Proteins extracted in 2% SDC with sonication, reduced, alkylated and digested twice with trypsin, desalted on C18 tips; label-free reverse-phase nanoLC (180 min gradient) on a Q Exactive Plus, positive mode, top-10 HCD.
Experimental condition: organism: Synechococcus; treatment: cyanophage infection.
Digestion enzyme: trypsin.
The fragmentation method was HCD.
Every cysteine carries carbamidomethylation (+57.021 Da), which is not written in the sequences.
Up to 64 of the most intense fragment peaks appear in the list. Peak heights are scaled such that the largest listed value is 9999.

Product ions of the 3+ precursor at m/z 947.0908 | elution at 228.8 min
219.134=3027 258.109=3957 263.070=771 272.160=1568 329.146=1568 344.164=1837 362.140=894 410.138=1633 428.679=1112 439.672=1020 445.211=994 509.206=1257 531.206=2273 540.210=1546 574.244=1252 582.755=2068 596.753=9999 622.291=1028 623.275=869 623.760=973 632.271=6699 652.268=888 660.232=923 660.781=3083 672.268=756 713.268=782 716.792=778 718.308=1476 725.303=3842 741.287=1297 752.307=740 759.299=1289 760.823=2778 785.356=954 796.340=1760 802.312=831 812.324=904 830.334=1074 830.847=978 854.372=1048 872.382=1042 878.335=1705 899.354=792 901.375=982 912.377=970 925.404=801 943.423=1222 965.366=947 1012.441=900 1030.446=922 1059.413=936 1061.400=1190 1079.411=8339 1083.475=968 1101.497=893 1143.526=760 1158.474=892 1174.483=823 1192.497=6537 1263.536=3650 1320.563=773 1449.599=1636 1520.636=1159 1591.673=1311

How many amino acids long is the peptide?
Residue count: 27.

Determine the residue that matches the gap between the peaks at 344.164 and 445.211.
Gap of 101.047 observed, consistent with residue mass 101.048 for threonine (T).

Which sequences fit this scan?
M(ox)PVTTGDCSNIAGEAASYFDM(ox)VISAIS
Confidence: 99%

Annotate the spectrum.
219.13 y2 | 258.11 internal-AGE | 272.16 y3-18 | 329.15 internal-AGEA | 344.16 b3 | 362.14 internal-DM(ox)V | 410.14 internal-FDM(ox) | 445.21 b4 | 509.21 internal-FDM(ox)V | 718.31 b7 | 878.34 b8 | 901.38 b9-64 | 965.37 b9 | 1061.40 b10-18 | 1079.41 b10 | 1174.48 b11-18 | 1192.50 b11 | 1263.54 b12 | 1320.56 b13 | 1449.60 b14 | 1520.64 b15 | 1591.67 b16

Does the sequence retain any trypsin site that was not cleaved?
No site was missed.

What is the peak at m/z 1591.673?
m/z 1591.673 corresponds to b16, i.e. the first 16 residues (MPVTTGDCSNIAGEAA), charge 1+.